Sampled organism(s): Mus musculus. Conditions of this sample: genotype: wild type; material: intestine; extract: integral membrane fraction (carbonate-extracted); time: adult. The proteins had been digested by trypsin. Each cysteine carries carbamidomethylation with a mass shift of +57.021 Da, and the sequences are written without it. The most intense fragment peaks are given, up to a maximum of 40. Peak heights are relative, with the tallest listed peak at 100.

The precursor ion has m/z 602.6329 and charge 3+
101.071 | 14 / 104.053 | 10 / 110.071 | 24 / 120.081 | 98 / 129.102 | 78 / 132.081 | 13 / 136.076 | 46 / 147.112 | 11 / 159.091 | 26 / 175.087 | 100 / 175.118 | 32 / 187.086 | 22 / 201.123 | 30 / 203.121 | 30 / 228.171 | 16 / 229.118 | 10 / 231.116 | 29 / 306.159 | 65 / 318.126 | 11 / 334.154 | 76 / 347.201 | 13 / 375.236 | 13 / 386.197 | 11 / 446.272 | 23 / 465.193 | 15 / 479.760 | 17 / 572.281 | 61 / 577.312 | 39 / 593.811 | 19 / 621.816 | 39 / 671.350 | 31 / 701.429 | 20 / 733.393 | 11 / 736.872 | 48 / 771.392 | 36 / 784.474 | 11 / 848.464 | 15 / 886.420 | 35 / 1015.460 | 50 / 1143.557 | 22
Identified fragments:
104.053	imm(M)
110.071	imm(H)
120.081	imm(F)
159.091	imm(W)
175.118	y1
201.123	internal VT
203.121	internal MV-CO
228.171	internal VK
231.116	internal MV
306.159	a2
318.126	internal WM
334.154	b2
347.201	y3
386.197	y7++
446.272	y4
465.193	b3
572.281	y10++
577.312	y5
621.816	y11++
671.350	y12++
736.872	y13++
771.392	y7
886.420	y8
1015.460	y9
1143.557	y10
Peptide candidates:
#1 FWMVVKEDGHMVTAR (confidence 99%)
Mods: none
Molecular formula: C81H124N22O21S2
Mass error: +0.9 ppm
Explained intensity: 68%
Bonds covered: 11 of 14
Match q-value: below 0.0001
Protein: Mitochondrial amidoxime reducing component 2 (Mtarc2, Q922Q1)
Protein positions: 92-106
Species: Mus musculus
Measured neutral mass: 1804.877 Da